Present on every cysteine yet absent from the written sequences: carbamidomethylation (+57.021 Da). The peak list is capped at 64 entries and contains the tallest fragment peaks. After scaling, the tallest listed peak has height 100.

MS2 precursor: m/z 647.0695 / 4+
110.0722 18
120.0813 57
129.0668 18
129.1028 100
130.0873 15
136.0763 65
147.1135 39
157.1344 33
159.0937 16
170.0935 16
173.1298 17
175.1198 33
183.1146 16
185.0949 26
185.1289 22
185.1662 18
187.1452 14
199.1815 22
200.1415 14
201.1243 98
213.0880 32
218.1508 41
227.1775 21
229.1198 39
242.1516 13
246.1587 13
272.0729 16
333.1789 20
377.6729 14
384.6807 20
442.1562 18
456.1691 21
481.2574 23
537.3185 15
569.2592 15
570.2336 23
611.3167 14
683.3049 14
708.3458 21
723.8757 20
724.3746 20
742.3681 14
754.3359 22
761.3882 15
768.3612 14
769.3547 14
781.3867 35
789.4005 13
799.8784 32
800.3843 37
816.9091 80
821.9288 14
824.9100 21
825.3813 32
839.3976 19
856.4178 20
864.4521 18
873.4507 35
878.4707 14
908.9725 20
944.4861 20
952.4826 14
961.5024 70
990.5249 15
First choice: [Gln->pyro-Glu]-QCANLQAAIADAEQRGEMALKDAK
Estimated confidence: probable, 90%
Alternative assignments: n/a
Elemental formula: C106H177N33O38S2; Calculated mass: 2584.2374 Da; Intensity explained: 37%; Bonds covered: 11 of 23; Neutral mass: 2584.249 Da
Peak identities: y_1-H2O = 129.1028 | y_1-NH3 = 130.0873 | y_1 = 147.1135 | y_2-H2O = 200.1415 | y_2-NH3 = 201.1243 | y_2 = 218.1508 | b_2 = 272.0729 | y_3 = 333.1789 | b_5 = 570.2336 | y_13²⁺ = 723.8757 | y_13²⁺ iso1 = 724.3746 | y_14²⁺ = 781.3867 | y_15²⁺ = 816.9091 | y_16-H2O²⁺ = 864.4521 | y_16²⁺ = 873.4507 | y_17²⁺ = 908.9725 | y_18²⁺ = 944.4861

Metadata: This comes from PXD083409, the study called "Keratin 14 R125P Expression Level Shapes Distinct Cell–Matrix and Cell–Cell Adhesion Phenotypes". Species sampled: Homo sapiens. Digestion enzyme: trypsin. Instrument used: Q Exactive HF.